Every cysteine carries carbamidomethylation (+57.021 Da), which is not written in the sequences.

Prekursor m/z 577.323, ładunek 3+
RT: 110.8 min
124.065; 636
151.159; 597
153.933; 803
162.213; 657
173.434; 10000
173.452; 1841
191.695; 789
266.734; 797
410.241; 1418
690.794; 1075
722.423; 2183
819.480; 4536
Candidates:
  APSEVIQVSPGYTLIR - tentative
Measured neutral mass: 1728.947 Da
Interpreted peaks:
124.065; 636 [?]
151.159; 597 [?]
153.933; 803 [?]
162.213; 657 [?]
173.434; 10000 [?]
173.452; 1841 [?]
191.695; 789 [?]
266.734; 797 [?]
410.241; 1418 [y7 2+]
690.794; 1075 [?]
722.423; 2183 [y6]
819.480; 4536 [y7]

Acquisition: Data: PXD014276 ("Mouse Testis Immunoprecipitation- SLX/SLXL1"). Sample from Mus musculus. Protease for the digest: trypsin. Ions fragmented via HCD.